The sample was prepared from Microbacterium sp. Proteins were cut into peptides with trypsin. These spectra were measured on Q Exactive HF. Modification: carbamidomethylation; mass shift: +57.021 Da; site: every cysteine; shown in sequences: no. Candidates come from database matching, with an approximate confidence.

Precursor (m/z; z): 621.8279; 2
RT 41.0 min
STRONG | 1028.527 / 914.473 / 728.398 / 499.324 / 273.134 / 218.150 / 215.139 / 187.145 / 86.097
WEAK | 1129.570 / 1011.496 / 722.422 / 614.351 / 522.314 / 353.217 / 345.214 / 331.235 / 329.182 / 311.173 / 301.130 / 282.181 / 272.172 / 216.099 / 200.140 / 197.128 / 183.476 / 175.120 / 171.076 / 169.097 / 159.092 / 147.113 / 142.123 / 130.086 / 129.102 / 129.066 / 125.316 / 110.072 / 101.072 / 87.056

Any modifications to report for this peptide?
No modification to report.

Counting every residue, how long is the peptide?
Residues: 11.

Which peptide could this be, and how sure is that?
ITNWNDPAIAK
Reliability: 0.99

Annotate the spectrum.
86.097 imm. L/I, 87.056 imm. N, 129.102 y1-H2O, 130.086 y1-NH3, 147.113 y1, 159.092 imm. W, 169.097 internal PA, 187.145 a2, 197.128 b2-H2O, 200.140 y2-H2O, 215.139 b2, 216.099 internal TN, 218.150 y2, 273.134 internal NW-CO, 282.181 internal PAI, 301.130 internal NW, 311.173 b3-H2O, 329.182 b3, 331.235 y3, 353.217 internal PAIA, 499.324 y5, 614.351 y6, 728.398 y7, 914.473 y8, 1011.496 y9-NH3, 1129.570 y10

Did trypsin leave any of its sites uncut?
It has none.

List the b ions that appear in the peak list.
b2 and b3.

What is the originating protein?
Phosphate-binding protein (pstS, A0AAD3ZZ15, Microbacterium maritypicum), residues 159 to 169.